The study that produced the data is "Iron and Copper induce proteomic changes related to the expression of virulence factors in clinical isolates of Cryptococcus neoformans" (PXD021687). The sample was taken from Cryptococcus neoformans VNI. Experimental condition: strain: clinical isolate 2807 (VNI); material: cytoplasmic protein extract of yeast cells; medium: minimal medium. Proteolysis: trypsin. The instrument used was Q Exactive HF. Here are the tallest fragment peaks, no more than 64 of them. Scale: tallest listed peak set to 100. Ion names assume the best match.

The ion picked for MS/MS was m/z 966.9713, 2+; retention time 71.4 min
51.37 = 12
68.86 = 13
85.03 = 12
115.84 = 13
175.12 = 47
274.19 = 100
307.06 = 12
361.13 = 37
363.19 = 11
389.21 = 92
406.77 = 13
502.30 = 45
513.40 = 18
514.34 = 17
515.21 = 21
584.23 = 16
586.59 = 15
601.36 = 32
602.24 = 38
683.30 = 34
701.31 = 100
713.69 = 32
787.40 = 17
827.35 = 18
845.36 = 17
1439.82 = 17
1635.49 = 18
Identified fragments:
ion	m/z
b8	701.31
y2	274.19
y3	389.21
y1	175.12
y4	502.30
b7	602.24
b4	361.13
b8-H2O	683.30
y5	601.36
b6	515.21
b10-H2O	827.35
b10	845.36
b7-H2O	584.23
Candidate peptides: {"ASSDPGSVGSPM(ox)SGVVIDVR": "secure, 99%"}
Chemical formula: C79H133N23O31S
Intensity explained: 73%
Bonds covered: 10 of 19
From protein: Pyruvate carboxylase (CNAG_05907, J9VP17)
Position in protein: 1129-1148
Species: Cryptococcus neoformans
Precursor neutral mass: 1931.928 Da